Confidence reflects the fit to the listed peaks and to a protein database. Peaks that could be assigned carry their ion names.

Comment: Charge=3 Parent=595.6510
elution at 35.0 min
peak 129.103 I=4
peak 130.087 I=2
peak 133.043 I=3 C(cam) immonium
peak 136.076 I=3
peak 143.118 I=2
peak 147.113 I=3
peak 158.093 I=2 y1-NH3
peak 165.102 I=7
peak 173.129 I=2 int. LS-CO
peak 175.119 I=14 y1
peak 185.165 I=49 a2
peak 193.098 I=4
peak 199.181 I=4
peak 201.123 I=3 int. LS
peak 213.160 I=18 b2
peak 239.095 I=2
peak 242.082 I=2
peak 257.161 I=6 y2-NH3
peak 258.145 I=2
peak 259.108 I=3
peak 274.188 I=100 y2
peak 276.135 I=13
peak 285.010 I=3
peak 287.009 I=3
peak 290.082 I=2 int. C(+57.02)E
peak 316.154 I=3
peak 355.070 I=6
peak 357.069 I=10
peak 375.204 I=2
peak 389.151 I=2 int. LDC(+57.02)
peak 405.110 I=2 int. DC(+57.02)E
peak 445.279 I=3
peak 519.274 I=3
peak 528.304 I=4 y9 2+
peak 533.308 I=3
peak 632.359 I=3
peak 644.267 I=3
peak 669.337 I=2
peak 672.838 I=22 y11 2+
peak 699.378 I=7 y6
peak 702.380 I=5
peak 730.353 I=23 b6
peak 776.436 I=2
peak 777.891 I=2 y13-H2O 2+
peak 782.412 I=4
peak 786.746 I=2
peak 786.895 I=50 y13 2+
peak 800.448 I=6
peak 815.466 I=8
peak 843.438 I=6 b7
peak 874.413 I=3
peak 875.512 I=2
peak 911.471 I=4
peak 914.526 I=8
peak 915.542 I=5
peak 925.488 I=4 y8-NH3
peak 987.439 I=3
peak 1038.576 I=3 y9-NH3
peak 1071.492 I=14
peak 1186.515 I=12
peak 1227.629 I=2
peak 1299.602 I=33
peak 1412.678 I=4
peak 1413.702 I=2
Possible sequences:
1) VILDC(+57.02)ELSRPNVDVR (99%)
Modified residues: carbamidomethylation on C5 | Elemental formula: C75H129N23O25S | Error: +3.4 ppm | Intensity explained: 60% | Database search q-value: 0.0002 | Measured neutral mass: 1783.931 Da | Order taken from the database: V1-I2, L3-D4, C5-E6, S8-R9, P10-D13

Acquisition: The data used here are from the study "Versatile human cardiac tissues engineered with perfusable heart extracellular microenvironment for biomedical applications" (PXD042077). Biological source: Sus scrofa domesticus. Conditions of this sample: material: decellularized heart extracellular matrix hydrogel. The digesting enzyme was trypsin. MS instrument: Q Exactive HF | fragmentation: HCD.